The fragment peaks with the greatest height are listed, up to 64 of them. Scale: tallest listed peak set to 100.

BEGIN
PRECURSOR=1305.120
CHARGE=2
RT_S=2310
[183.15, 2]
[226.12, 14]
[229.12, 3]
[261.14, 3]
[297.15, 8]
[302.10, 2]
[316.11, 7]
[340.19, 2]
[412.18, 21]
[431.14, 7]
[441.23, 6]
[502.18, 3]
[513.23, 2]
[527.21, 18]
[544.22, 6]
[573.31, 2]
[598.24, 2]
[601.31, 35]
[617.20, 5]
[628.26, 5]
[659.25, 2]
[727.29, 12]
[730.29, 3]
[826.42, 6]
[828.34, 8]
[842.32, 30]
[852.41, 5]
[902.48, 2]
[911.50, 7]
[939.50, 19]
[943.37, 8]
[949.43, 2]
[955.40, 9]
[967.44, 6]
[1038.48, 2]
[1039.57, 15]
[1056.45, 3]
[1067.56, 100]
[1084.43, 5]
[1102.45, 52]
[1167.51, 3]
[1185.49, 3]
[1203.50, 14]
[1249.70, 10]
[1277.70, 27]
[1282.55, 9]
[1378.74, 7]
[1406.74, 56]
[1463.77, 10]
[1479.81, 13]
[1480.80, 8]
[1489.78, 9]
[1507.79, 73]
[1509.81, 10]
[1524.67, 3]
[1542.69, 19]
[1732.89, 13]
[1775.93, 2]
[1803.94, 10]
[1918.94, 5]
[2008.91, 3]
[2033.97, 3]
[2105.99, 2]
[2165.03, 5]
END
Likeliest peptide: SAQSARPQLQPIETPQADDAEDLE [firm]
PTMs: none
Molecular formula: C108H173N31O44
Calculated monoisotopic mass: 2608.2253 Da
Cleavages seen: 13 of 23
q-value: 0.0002
Source protein: Cell division protein FtsZ (ftsZ, B8H080)
Organism: Caulobacter vibrioides
Observed mass: 2608.225 Da
Residues the ladder does not order: S1-A5, P7-Q8, P11-I12, P15-Q16, A20-D22, L23-E24
Identified fragments: internal PQ = 226.12; internal DL = 229.12; y2 = 261.14; internal PQA = 297.15; internal ADD = 302.10; internal DAE = 316.11; internal PIE = 340.19; internal PQAD = 412.18; internal DDAE = 431.14; internal PIET = 441.23; internal PQADD = 527.21; a6 = 573.31; internal PQADDA = 598.24; b6 = 601.31; b8 = 826.42; b17++ = 902.48; a9 = 911.50; b9 = 939.50; b10 = 1067.56; y10 = 1102.45; y11-H2O = 1185.49; y11 = 1203.50; a12 = 1249.70; b12 = 1277.70; a13 = 1378.74; b13 = 1406.74; b14-H2O = 1489.78; b14 = 1507.79; y14-H2O = 1524.67; y14 = 1542.69; b16 = 1732.89; a17 = 1775.93; b17 = 1803.94; b18 = 1918.94; y18 = 2008.91; b19 = 2033.97; y19 = 2165.03

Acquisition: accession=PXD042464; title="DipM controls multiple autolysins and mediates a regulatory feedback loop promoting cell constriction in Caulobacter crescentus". Species sampled: Caulobacter vibrioides. Formaldehyde-crosslinked cells grown in M2G with xylose were lysed (French press, Triton X-100), anti-FLAG magnetic bead pull-down, on-bead trypsin digestion, C18 cleanup, LC-MS/MS on Q Exactive Plus. Sample details: strain: NA1000 derivative; material: cells; extract: anti-FLAG co-immunoprecipitation after formaldehyde crosslinking. Proteolysis: trypsin. Data were collected with HCD fragmentation on Q Exactive Plus.